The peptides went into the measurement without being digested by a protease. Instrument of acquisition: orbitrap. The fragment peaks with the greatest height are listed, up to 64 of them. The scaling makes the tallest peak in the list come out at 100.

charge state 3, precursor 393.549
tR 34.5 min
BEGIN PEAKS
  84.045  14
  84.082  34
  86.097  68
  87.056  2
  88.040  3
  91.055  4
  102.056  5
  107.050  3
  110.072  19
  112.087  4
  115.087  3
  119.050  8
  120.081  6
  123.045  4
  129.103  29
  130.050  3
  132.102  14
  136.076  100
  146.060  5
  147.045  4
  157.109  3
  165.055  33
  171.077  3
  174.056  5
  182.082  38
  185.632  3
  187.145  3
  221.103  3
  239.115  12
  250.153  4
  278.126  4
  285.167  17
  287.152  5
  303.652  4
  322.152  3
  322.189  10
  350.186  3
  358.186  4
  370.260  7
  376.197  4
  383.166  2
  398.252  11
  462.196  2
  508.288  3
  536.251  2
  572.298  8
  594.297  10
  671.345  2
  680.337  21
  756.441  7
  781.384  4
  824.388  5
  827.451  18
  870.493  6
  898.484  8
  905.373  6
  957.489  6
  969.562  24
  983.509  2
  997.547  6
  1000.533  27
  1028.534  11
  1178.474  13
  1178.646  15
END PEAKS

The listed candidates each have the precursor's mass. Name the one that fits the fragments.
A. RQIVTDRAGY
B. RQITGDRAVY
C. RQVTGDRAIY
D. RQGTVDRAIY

Final answer: B, RQITGDRAVY.

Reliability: very strong
What each peak is:
- immonium Q-NH3, 84.05
- immonium L/I, 86.10
- immonium D, 88.04
- immonium R-NH3, 112.09
- immonium Y, 136.08
- y1, 182.08
- b4^2, 250.15
- b2, 285.17
- y5-NH3^2, 303.65
- a3, 370.26
- b3, 398.25
- y4, 508.29
- b6, 671.35
- y6, 680.34
- y7, 781.38
- b7, 827.45
- a8, 870.49
- b8, 898.48
- a9, 969.56
- b9, 997.55